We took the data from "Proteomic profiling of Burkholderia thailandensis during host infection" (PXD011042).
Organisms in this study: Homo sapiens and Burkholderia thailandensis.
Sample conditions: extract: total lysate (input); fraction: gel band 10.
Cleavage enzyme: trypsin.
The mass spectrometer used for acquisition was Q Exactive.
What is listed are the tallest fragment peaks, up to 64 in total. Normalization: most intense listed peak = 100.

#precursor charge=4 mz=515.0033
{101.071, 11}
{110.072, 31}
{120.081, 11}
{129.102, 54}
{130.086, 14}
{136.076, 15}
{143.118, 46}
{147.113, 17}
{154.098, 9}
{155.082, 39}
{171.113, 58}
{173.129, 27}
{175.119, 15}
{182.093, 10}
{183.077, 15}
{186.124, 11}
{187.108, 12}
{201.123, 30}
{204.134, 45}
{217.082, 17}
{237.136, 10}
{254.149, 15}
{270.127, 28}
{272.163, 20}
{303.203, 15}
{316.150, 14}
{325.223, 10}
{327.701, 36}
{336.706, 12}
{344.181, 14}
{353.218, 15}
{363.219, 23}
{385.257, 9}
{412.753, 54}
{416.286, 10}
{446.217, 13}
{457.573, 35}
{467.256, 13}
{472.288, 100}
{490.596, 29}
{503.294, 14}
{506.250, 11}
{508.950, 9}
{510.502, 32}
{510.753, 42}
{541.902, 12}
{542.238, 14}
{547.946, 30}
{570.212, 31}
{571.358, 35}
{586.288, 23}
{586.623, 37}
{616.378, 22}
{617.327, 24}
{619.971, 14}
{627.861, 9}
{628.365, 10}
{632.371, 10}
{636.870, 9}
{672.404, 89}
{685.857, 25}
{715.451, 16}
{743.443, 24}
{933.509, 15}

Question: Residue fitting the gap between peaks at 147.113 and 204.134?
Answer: A residue mass of 57.021, that of glycine (G), matches the observed gap of 57.021.

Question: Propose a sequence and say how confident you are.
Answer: QATDGDVHGDKPGFTDIVGK [99%]

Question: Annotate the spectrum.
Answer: 101.071 -> a1; 110.072 -> imm. H; 120.081 -> imm. F; 129.102 -> y1-H2O; 130.086 -> y1-NH3; 147.113 -> y1; 182.093 -> b2-H2O; 183.077 -> b2-NH3; 186.124 -> y2-H2O; 187.108 -> y2-NH3; 204.134 -> y2; 303.203 -> y3; 416.286 -> y4; 457.573 -> y13+++; 467.256 -> y9++; 490.596 -> y14+++; 510.502 -> precursor-H2O++++; 510.753 -> precursor-H2O++++ isotope; 547.946 -> y16+++; 570.212 -> b6-H2O; 586.288 -> y17+++; 586.623 -> y17+++ isotope; 617.327 -> y12++; 619.971 -> y18+++; 685.857 -> y13++; 933.509 -> y9